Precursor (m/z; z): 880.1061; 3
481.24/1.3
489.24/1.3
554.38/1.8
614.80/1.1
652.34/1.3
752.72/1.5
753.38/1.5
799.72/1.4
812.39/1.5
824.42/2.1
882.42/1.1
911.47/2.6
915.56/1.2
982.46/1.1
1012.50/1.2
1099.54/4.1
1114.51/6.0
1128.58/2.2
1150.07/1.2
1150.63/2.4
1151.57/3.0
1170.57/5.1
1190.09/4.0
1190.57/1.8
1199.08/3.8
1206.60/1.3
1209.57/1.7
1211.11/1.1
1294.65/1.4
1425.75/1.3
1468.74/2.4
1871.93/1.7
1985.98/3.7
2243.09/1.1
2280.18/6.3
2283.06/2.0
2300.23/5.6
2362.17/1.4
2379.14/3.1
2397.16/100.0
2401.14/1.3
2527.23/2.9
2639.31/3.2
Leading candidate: LQPGGSLNANTSNTIASTSATT(ph)PVKK
Certainty: 80%
Alternatives: nothing close
Measured neutral mass: 2637.296 Da
Assignments: 554.38 [y5-H3PO4], 652.34 [y5], 753.38 [y6], 799.72 [y24+++], 824.42 [y7], 911.47 [y8], 1012.50 [y9], 1099.54 [y10], 1170.57 [y11], 1190.09 [y24-H2O++], 1190.57 [y24-NH3++], 1199.08 [y24++], 1468.74 [b15], 1871.93 [y18], 1985.98 [y19], 2243.09 [y22], 2283.06 [y23-NH3], 2379.14 [y24-H2O], 2397.16 [y24]

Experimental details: The sample was sourced from Homo sapiens. Sample conditions: material: esophageal biopsy. Peptides were generated by digestion with trypsin. Instrument = timsTOF Pro 2.